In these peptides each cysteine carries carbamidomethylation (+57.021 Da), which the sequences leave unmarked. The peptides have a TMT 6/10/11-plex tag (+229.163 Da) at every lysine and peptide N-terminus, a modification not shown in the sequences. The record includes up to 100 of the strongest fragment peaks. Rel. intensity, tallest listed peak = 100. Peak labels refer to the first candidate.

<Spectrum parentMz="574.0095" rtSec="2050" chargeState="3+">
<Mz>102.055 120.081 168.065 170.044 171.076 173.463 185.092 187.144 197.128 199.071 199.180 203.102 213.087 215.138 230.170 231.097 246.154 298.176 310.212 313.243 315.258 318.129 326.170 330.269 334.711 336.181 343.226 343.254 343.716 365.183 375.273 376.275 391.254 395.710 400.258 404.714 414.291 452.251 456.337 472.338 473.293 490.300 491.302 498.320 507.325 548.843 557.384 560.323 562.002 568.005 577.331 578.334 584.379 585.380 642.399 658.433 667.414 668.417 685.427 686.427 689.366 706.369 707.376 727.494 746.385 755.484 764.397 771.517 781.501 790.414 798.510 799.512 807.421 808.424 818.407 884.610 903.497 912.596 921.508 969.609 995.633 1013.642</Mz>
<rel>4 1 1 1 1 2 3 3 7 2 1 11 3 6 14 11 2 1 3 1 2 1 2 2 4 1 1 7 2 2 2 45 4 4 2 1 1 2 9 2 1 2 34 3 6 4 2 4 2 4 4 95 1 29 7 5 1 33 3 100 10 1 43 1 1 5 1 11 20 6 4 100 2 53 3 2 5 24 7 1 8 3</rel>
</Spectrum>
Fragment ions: 686.427 (b4); 799.512 (b5); 578.334 (y3); 808.424 (y5); 376.275 (y1); 707.376 (y4); 491.302 (y2); 668.417 (b4-H2O); 585.380 (b3); 912.596 (b6); 781.501 (b5-H2O); 230.170 (tag ion); 771.517 (a5); 203.102 (internal ET-CO); 231.097 (internal ET); 689.366 (y4-H2O); 456.337 (b2); 995.633 (b7-H2O); 921.508 (y6); 197.128 (internal TL-H2O); 343.254 (b1); 790.414 (y5-H2O); 215.138 (internal TL); 903.497 (y6-H2O); 658.433 (a4); 568.005 (parent-H2O+++); 395.710 (y5-H2O++); 560.323 (y3-H2O); 102.055 (immonium E); 187.144 (internal TL-CO); 213.087 (internal ET-H2O); 1013.642 (b7); 246.154 (y2++); 557.384 (a3); 315.258 (a1); 452.251 (y6-H2O++); 318.129 (internal TES); 473.293 (y2-H2O); 404.714 (y5++)
Call: LLETLLTESDK
Confidence: high, 99%
PTMs: only the fixed ones
Formula: C71[13C]8H136N14[15N]2O25
Mass error: -0.3 ppm
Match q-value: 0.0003
Protein match: Importin N-terminal domain-containing protein (CTHT_0048920, G0SB52)
Protein positions: 104-114

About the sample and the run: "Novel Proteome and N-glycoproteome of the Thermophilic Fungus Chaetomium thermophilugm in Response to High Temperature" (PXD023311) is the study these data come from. This one is from Thermochaetoides thermophila. Sample conditions: strain: CGMCC 3.17990; material: mycelium; medium: CCM medium; time: 3 days growth; temperature: 30, 50 and 55 °C mixed in one TMT set; fraction: 18. The peptides result from digestion with trypsin. Fragment spectra were generated by HCD and measured on Q Exactive Plus.